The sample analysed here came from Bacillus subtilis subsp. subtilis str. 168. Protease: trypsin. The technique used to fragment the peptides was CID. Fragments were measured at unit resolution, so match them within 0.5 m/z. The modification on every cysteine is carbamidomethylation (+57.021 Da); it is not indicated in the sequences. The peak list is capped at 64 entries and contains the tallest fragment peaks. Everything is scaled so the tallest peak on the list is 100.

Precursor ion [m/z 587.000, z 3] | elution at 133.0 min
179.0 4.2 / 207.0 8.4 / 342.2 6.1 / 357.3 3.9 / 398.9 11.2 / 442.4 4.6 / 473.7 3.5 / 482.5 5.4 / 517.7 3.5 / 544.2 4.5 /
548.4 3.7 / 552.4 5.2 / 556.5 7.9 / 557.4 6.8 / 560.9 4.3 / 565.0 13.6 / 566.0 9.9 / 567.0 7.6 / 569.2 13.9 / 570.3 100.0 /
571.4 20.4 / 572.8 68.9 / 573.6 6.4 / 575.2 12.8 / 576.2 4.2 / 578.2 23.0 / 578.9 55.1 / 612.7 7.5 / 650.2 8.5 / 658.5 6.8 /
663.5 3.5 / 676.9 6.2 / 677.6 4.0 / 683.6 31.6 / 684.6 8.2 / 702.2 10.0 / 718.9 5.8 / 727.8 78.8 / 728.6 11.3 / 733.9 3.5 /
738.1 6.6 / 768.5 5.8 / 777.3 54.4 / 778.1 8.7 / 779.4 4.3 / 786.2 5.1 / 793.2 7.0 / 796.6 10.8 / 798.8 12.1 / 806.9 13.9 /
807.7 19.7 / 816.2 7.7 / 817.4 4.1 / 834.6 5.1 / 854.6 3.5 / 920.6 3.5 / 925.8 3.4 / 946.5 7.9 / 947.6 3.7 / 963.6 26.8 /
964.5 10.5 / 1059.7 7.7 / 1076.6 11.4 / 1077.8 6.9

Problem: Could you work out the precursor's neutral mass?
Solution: That works out to 1757.978 Da: (m/z − 1.00728) × 3.

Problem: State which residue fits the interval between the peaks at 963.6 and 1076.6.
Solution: They sit 113.0 apart, and that matches leucine or isoleucine (L/I) (residue mass 113.1).

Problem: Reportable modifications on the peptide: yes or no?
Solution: Yes. Reportable: carbamylation on the N-terminus.

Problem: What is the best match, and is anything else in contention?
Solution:
#1 (+43.01)-YVTERAAELLGRPLK (0.85)

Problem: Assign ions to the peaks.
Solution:
570.3: y(5)
727.8: y(13)²⁺
777.3: y(14)²⁺
683.6: y(6)
963.6: b(8)
571.4: y(5) iso1
806.9: b(14)²⁺
1076.6: b(9)
398.9: y(7)²⁺
796.6: y(7)
964.5: b(8) iso1
702.2: b(12)²⁺
207.0: b(1)
684.6: y(6) iso1
946.5: b(8)-NH3
612.7: y(11)²⁺
1077.8: b(9) iso1
676.9: y(12)²⁺
482.5: b(8)²⁺
552.4: y(5)-H2O
834.6: b(7)
357.3: y(3)
947.6: b(8)-NH3 iso1

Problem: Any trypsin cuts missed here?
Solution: 1; cleavage was missed after R5.

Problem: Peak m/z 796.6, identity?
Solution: m/z 796.6 = y(7); the last 7 residues (LLGRPLK), charge 1+.

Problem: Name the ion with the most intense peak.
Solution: The m/z 570.3 peak is y(5), meaning the last 5 residues (GRPLK), charge 1+.